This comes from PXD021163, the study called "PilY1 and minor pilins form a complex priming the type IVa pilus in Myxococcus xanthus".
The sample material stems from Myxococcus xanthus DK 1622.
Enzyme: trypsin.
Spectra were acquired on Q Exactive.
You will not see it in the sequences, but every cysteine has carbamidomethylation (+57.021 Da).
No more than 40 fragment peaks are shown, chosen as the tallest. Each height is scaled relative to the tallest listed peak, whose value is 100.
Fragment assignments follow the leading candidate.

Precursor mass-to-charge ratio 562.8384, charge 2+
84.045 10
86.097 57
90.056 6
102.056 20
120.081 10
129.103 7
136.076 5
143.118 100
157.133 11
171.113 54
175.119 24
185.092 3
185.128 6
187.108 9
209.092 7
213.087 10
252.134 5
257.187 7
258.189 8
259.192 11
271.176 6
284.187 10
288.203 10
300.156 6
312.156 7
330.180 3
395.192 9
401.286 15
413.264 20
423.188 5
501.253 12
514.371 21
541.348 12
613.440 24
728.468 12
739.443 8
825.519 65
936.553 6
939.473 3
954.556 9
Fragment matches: 175.119 y1 | 288.203 y2 | 401.286 y3 | 514.371 y4 | 613.440 y5 | 728.468 y6 | 825.519 y7 | 413.264 y7++ | 954.556 y8 | 171.113 b2 | 300.156 b3 | 271.176 y2-NH3 | 936.553 y8-H2O | 143.118 a2 | 185.092 internal-PD-CO | 213.087 internal-PD | 312.156 internal-PDV | 84.045 Imm-E-H2O | 86.097 Imm-L/I | 102.056 Imm-E
Candidate: GIEPDVLLLR
Reliability: 99%
Modified residues: none | Explained intensity: 76% | Backbone bonds with an ion: 8 of 9 | From protein: Chromosome segregation protein SMC (MXAN_5580, Q1D0V4) | Taxon: Myxococcus xanthus | Order not shown by the fragments: G1-I2